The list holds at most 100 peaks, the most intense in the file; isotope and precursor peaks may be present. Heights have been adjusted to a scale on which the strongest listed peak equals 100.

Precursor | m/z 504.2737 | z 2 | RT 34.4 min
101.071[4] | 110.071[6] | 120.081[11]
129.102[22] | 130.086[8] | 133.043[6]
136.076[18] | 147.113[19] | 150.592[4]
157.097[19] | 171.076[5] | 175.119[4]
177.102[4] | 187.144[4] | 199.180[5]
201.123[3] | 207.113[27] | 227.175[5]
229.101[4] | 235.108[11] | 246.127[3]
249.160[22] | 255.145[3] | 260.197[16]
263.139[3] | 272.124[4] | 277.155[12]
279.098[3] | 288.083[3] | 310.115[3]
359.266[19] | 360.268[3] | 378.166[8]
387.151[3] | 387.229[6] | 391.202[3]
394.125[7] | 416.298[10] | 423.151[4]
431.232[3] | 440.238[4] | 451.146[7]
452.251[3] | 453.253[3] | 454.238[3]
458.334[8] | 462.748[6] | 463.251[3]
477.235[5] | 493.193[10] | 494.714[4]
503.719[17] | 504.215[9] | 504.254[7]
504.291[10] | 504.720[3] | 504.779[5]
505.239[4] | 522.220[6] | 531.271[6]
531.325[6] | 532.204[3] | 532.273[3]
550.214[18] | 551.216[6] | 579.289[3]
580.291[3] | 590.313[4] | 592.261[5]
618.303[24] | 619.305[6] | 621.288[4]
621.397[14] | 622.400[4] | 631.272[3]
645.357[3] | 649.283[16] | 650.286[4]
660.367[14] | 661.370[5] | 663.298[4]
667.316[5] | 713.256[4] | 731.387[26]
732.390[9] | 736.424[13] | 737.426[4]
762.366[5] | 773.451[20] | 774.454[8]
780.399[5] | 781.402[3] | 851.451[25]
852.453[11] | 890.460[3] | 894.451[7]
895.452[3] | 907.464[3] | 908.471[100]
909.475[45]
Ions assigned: a2 (129.102) | y1-NH3 (130.086) | imm Y (136.076) | y1 (147.113) | b2 (157.097) | y2 (260.197) | YV internal (263.139) | b3 (272.124) | DY internal (279.098) | GDD internal (288.083) | y3 (359.266) | y3 iso1 (360.268) | DYV internal (378.166) | b4 (387.151) | DDY internal (394.125) | GDDY internal (451.146) | y4 (458.334) | DYVV internal (477.235) | DDYV internal (493.193) | a5 (522.220) | b5-H2O (532.204) | b5 (550.214) | b5 iso1 (551.216) | a6 (621.288) | y5 (621.397) | y5 iso1 (622.400) | b6-H2O (631.272) | b6 (649.283) | b6 iso1 (650.286) | y6 (736.424) | y6 iso1 (737.426) | y7 (851.451) | y7 iso1 (852.453) | y8-H2O (890.460) | y8 (908.471) | y8 iso1 (909.475)
Candidate: VGDDYVVLK [almost certain]
Calculated mass: 1006.5335 Da; Error: -0.7 ppm; Taxon: Homo sapiens; Measured neutral mass: 1006.533 Da; Residues whose order the peaks leave open: none

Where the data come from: The origin of the sample is Homo sapiens. Proteolysis: trypsin. Precursors were fragmented using HCD; instrument: Orbitrap Fusion Lumos.